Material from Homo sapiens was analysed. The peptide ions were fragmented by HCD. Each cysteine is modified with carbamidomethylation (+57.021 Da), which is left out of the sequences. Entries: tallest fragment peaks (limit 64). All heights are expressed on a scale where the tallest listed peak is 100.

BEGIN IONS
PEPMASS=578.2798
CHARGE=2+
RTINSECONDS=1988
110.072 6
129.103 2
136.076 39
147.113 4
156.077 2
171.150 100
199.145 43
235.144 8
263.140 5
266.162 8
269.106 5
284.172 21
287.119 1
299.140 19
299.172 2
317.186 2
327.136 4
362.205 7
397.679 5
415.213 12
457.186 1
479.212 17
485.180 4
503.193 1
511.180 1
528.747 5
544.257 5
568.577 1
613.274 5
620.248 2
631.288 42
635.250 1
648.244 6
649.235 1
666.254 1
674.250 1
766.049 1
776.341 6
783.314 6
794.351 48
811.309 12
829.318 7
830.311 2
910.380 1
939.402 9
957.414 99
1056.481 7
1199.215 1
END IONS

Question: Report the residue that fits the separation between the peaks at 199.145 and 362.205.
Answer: gap=163.060; residue=tyrosine (Y); residue mass=163.063

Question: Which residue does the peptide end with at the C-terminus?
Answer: Lysine, K.

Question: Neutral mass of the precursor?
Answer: Result 1154.545 Da; calc: (m/z − 1.00728) × 2.

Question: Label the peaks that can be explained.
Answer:
147.11 → y(1)
284.17 → y(2)
415.21 → y(3)
544.26 → y(4)
631.29 → y(5)
794.35 → y(6)
397.68 → y(6) 2+
957.41 → y(7)
479.21 → y(7) 2+
1056.48 → y(8)
528.75 → y(8) 2+
199.15 → b(2)
362.21 → b(3)
129.10 → y(1)-H2O
266.16 → y(2)-H2O
613.27 → y(5)-H2O
776.34 → y(6)-H2O
939.40 → y(7)-H2O
171.15 → a(2)
235.14 → internal VY-CO
263.14 → internal VY
269.11 → internal MH
299.14 → internal YY-CO
327.14 → internal YY
485.18 → internal SEMH
110.07 → imm. H
136.08 → imm. Y

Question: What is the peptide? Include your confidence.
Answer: {"VVYYSEMHK": "99%"}